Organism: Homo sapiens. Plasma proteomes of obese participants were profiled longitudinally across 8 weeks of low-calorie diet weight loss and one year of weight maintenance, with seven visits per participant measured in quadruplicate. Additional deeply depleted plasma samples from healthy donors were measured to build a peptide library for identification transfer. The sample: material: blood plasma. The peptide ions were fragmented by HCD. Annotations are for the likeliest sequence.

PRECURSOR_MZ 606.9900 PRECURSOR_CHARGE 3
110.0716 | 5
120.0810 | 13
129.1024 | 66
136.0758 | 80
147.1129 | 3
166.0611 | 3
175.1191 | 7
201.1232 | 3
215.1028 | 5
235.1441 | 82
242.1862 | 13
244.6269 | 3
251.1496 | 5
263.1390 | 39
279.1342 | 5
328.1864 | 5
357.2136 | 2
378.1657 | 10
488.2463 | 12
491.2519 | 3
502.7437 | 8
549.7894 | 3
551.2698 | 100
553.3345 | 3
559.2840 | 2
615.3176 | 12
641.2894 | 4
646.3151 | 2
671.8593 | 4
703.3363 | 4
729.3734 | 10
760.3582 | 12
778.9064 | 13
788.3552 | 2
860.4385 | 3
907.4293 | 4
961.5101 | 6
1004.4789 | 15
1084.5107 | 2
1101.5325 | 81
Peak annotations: y1 = 175.1191 | y4 = 488.2463 | y4(2+) = 244.6269 | y5 = 559.2840 | y6 = 646.3151 | y7 = 703.3363 | y8 = 760.3582 | y9 = 907.4293 | y10 = 1004.4789 | y10(2+) = 502.7437 | y11 = 1101.5325 | y11(2+) = 551.2698 | y12(2+) = 615.3176 | y13(2+) = 671.8593 | y14(2+) = 729.3734 | y15(2+) = 778.9064 | y16(2+) = 860.4385 | b2 = 263.1390 | y11-NH3 = 1084.5107 | a2 = 235.1441 | internal VD = 215.1028 | internal LK = 242.1862 | internal VDL = 328.1864 | internal DLK = 357.2136 | internal YVD = 378.1657 | internal YVDL = 491.2519 | imm. F = 120.0810 | imm. Y = 136.0758
Call: VYVDLKPPFGGSAPSER
Confidence: fairly confident, 90%
Also possible: none
Modifications: none
Intensity explained: 84%
Bonds covered: 14 of 16
Taxon: Homo sapiens
Observed mass: 1817.948 Da
Residues whose order the peaks leave open: P14-E16